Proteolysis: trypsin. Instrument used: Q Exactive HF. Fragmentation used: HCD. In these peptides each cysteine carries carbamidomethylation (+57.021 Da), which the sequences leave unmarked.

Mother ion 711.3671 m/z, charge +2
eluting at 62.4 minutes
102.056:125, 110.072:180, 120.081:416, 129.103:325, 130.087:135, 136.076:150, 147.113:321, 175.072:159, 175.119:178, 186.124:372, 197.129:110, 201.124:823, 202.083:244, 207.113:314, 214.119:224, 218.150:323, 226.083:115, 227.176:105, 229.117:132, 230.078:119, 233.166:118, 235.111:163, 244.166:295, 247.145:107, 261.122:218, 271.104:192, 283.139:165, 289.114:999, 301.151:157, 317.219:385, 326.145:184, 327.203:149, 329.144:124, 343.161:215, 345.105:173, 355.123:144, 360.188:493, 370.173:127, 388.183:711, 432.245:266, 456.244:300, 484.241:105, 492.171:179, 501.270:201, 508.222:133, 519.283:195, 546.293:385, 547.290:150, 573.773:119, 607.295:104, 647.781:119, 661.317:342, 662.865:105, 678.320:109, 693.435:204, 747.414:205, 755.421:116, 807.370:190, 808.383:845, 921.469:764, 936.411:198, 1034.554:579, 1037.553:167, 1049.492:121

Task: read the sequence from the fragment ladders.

The precursor sits at m/z 711.3671 with charge 2+, so the neutral mass is 1420.720 Da.

y series, reading in from the C-terminus, initial value water plus a proton (19.018):
y1 147.113: +128.095 = K
y2 218.150: +71.037 = A
y3 317.219: +99.069 = V
y4 432.245: +115.026 = D
y5 546.293: +114.048 = N
y6 661.317: +115.024 = D
y7 808.383: +147.066 = F
y8 921.469: +113.086 = L/I
y9 1034.554: +113.085 = L/I
Interval from the last y ion to the full peptide (MH+): 387.17 = an unassigned stretch

From a start of one proton (1.007), the b ions read from the N-terminal end:
b2 175.072: +174.065 = maybe S + S
b3 289.114: +114.042 = N
b4 388.183: +99.069 = V
b5 501.270: +113.087 = L/I

Result: {174.065}NVLLFDNDVAK, incomplete where a mass is shown. Each L may be isoleucine.

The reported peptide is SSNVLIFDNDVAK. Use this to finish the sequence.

- SS: calculated 174.064, observed 174.065
Calculated mass 1420.720 Da; observed 1420.720 Da.

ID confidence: almost certain, 99%
Ion assignments:
147.113 y1
218.150 y2
317.219 y3
432.245 y4
546.293 y5
661.317 y6
808.383 y7
921.469 y8
1034.554 y9
175.072 b2
289.114 b3
388.183 b4
501.270 b5
129.103 y1-H2O
130.087 y1-NH3
201.124 y2-NH3
271.104 b3-H2O
370.173 b4-H2O
484.241 b5-NH3
261.122 a3
360.188 a4
186.124 int NV-CO
202.083 int SN
214.119 int NV
227.176 int LI
230.078 int DN
283.139 int SNV-H2O
301.151 int SNV
327.203 int NVL
329.144 int NDV
345.105 int DND
492.171 int FDND
120.081 immonium F